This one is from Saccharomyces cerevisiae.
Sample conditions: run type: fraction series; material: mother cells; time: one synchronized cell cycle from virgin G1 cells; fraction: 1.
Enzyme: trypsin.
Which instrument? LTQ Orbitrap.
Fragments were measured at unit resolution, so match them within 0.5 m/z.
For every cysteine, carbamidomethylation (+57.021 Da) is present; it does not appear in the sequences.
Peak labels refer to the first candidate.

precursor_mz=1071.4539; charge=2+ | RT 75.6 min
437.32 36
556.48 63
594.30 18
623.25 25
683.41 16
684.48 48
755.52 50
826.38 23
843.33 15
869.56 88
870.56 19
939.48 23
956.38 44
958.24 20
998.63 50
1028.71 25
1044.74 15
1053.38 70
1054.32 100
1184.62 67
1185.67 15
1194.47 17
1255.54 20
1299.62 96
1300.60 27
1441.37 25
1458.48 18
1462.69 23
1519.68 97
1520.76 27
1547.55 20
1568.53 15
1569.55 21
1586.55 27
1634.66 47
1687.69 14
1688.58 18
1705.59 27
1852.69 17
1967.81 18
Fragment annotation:
556.48 y4
684.48 y5 +Q
755.52 y6 +A
869.56 y7 +N
998.63 y8 +E
1184.62 y10 +DA
1299.62 y11 +D
1462.69 y12 +Y
1519.68 y13 +G
1634.66 y14 +D
939.48 y16^2 +NE
623.25 b5
843.33 b7 +GY
958.24 b8 +D
1458.48 b13
1586.55 b14 +Q
826.38 b7-NH3
1255.54 b11-H2O
1441.37 b13-NH3
1568.53 b14-H2O
1569.55 b14-NH3
870.56 y7 M+1
1185.67 y10 M+1
1300.60 y11 M+1
1520.76 y13 M+1
What it could be: {"YTNEDGYDDAENAQLFDR(+6.02)": 0.99}
Mods: a heavy SILAC label on R18; Chemical formula: C84[13C]6H126N24O37; Mass error: +0.7 ppm; Intensity explained: 67%; Cleavages seen: 11 of 17; Species: Saccharomyces cerevisiae; Measured neutral mass: 2140.893 Da